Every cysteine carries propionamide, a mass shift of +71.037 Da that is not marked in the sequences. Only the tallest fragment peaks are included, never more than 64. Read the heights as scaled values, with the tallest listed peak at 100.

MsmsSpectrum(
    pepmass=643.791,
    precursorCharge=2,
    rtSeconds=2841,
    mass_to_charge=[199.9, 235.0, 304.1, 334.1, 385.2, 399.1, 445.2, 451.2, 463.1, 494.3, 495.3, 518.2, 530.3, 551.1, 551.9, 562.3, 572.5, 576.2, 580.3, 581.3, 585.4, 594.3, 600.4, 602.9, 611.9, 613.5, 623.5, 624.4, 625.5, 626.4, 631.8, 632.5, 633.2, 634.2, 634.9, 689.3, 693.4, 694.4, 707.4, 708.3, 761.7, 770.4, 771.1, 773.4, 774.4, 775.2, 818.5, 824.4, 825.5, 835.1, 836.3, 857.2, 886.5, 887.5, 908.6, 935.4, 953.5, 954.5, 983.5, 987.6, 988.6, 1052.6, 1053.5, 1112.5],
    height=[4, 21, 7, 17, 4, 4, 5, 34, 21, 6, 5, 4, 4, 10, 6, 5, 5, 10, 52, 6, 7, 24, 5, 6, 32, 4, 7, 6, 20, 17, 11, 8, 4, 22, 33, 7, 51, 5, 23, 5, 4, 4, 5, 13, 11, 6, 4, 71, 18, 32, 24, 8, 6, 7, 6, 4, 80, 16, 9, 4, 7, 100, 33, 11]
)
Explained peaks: 304.1 is y2 +ER, 451.2 is y3 +F, 580.3 is y4 +E, 693.4 is y5 +L, 824.4 is y6 +M, 953.5 is y7 +E, 1052.6 is y8 +V, 600.4 is y9++ +M[Oxidation], 235.0 is b2 +SM[Oxidation], 334.1 is b3 +V, 463.1 is b4 +E, 594.3 is b5 +M, 707.4 is b6 +L, 983.5 is b8 +EF, 1112.5 is b9 +E, 562.3 is y4-H2O, 935.4 is y7-H2O, 445.2 is b4-H2O, 576.2 is b5-H2O, 689.3 is b6-H2O, 818.5 is b7-H2O, 634.9 is prec-H2O++, 581.3 is y4 isotope, 694.4 is y5 isotope, 708.3 is b6 isotope, 825.5 is y6 isotope, 954.5 is y7 isotope, 1053.5 is y8 isotope
Top candidate: SM[Oxidation]VEMLEFER
Reliability: very high
Precursor neutral mass: 1285.567 Da
Order not fixed by the main ion series: none

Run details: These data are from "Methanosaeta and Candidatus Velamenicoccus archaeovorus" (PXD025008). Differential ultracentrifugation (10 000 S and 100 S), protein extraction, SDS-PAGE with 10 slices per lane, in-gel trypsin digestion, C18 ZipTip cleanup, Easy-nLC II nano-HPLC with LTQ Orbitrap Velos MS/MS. Sample conditions: run type: fraction series; organism: Methanosaeta and Candidatus Velamenicoccus archaeovorus (enrichment culture); material: cells; medium: methanogenic medium with limonene as carbon source; extract: 10 000 S pellet (10kS cells); fraction: gel slice 02. Peptides were produced with trypsin as the protease. Tandem mass spectra were obtained on LTQ Orbitrap Velos by means of CID fragmentation. Fragment tolerance: 0.5 m/z.